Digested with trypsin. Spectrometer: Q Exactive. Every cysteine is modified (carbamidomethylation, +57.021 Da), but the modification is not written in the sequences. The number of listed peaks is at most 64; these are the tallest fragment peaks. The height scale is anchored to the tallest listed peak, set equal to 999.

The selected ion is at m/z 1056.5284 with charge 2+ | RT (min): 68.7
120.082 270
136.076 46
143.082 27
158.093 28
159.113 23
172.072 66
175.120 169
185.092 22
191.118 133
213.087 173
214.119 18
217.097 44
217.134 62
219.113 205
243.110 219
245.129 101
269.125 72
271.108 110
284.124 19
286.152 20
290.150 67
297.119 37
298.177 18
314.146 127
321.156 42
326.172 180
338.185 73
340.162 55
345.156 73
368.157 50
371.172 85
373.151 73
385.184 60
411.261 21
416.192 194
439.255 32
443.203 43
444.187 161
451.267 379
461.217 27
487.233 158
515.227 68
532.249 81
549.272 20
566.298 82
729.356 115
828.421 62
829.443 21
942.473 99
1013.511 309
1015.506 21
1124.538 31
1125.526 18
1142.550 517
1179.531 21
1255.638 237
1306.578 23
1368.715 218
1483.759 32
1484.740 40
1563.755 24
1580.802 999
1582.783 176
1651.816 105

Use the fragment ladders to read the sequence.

The precursor ion at m/z 1056.5284 carries charge 2+, so its neutral mass is 2111.042 Da.

y ladder (C-terminus first), start = water + proton (19.018):
y1 175.120: +156.102 = R
y2 338.185: +163.065 = Y
y3 451.267: +113.082 = L/I
y4 566.298: +115.031 = D
y5 729.356: +163.058 = Y
y6 828.421: +99.065 = V
y7 942.473: +114.052 = N
y8 1013.511: +71.038 = A
y9 1142.550: +129.039 = E
y10 1255.638: +113.088 = L/I
y11 1368.715: +113.077 = L/I
y12 1483.759: +115.044 = D
y13 1580.802: +97.043 = P
Gap from the last y ion to MH+: 531.25 = a gap (residues unknown)

b series, read from the N-terminus, beginning at a proton (1.007):
b2 219.113: +218.106 = a mass that would fit A + F
b3 290.150: +71.037 = A
b5 461.217: +171.067 = a mass that would fit G + N
b6 532.249: +71.032 = A

Result: <218.106>A<171.067>APDLLEANVYDLYR, incomplete where a mass is shown. Leu and Ile weigh the same, so both are written L.

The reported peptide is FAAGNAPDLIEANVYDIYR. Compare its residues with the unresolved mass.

218.106 = FA (calculated 218.106)
171.067 = GN (calculated 171.064)
The peptide's calculated mass is 2111.032 Da.

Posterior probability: 99%
Fragment matches:
120.08  immonium F
136.08  immonium Y
143.08  int. AA
158.09  y1-NH3
172.07  int. GN
175.12  y1
185.09  int. PD-CO
191.12  a2
213.09  int. PD
214.12  int. NV
219.11  b2
243.11  int. AGN
284.12  int. APD
290.15  b3
314.15  int. AAGN
321.16  y2-NH3
326.17  int. PDL
338.19  y2
340.16  int. GNAP
439.26  int. PDLI
443.20  b5-H2O
444.19  b5-NH3
451.27  y3
461.22  b5
515.23  b6-NH3
532.25  b6
549.27  y4-NH3
566.30  y4
729.36  y5
828.42  y6
942.47  y7
1013.51  y8
1124.54  y9-H2O
1125.53  y9-NH3
1142.55  y9
1255.64  y10
1368.72  y11
1483.76  y12
1563.76  y13-NH3
1580.80  y13
1651.82  y14